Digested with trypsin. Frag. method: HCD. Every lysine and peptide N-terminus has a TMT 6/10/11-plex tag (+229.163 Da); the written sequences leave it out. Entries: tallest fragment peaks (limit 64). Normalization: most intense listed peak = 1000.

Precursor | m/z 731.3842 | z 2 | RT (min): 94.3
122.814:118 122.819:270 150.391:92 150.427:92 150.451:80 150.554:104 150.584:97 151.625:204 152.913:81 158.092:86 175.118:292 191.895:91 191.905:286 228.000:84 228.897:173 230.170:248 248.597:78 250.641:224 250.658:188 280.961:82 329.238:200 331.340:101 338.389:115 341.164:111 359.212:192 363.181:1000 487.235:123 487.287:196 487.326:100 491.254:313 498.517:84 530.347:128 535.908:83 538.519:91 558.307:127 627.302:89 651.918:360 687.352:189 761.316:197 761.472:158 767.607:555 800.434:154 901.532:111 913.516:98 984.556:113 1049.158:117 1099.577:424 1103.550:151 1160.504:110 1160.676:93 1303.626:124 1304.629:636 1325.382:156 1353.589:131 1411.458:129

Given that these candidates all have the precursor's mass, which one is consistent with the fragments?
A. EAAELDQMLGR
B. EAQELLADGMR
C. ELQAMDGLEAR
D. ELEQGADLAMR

Candidate B. b and y ions with a match: 3 for A, 10 for B, 3 for C and 3 for D.

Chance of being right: 0.99
Peak assignments:
y(1): 175.12
y(3): 363.18
y(10): 1103.55
b(1): 359.21
b(3): 558.31
b(4): 687.35
b(5): 800.43
b(6): 913.52
b(7): 984.56
b(8): 1099.58
y(1)-NH3: 158.09
cleaved tag: 230.17